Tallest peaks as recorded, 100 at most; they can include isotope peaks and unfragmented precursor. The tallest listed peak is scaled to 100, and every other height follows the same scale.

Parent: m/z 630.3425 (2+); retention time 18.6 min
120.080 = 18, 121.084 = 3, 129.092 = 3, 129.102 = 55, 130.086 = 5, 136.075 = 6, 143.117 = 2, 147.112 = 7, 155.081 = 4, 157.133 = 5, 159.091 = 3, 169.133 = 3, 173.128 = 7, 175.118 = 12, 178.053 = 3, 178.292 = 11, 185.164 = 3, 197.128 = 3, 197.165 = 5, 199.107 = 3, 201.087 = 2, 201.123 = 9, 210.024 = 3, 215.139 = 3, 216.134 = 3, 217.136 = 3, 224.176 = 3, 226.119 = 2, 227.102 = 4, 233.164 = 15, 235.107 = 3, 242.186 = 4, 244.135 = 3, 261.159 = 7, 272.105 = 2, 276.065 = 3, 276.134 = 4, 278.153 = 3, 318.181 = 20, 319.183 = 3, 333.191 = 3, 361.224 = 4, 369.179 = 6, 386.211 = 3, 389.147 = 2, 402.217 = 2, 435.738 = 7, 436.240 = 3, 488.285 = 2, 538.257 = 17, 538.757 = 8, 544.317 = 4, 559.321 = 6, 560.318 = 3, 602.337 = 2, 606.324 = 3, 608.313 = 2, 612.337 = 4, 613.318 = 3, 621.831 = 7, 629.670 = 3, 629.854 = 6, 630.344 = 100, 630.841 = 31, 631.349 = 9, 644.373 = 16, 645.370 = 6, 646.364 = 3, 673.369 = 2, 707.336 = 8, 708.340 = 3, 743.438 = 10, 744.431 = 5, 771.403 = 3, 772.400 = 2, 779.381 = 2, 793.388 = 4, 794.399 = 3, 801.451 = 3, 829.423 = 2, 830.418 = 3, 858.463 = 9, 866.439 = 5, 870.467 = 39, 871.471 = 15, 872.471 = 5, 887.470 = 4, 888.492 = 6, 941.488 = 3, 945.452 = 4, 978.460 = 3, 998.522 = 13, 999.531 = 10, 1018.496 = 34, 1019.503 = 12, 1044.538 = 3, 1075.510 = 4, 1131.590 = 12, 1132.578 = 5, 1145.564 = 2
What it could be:
- KIC(cam)DIAAELAR (prob. 99%)
Chemical formula: C53H94N16O17S; Precursor mass error: +0.1 ppm; Intensity explained: 32%; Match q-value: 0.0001; Protein: Importin-5 (Ipo5, Q8BKC5); Protein positions: 108-118; Organism: Mus musculus; Residues the ladder does not order: I5-A6, E8-A10
Peaks accounted for:
precursor++ 630.34
y9 1018.50
precursor++ 13C 630.84
y9 13C 1019.50
y1 175.12
y10 1131.59
y7 743.44
y8 858.46
precursor-NH3++ 621.83
y5 559.32
y6-H2O 612.34
b2 242.19
b2-H2O 224.18
b3 402.22
y4 488.29

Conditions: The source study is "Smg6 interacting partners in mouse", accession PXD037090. Species of origin: Mus musculus. The sample was digested using trypsin. MS2 spectra: HCD, acquired on LTQ Orbitrap Elite.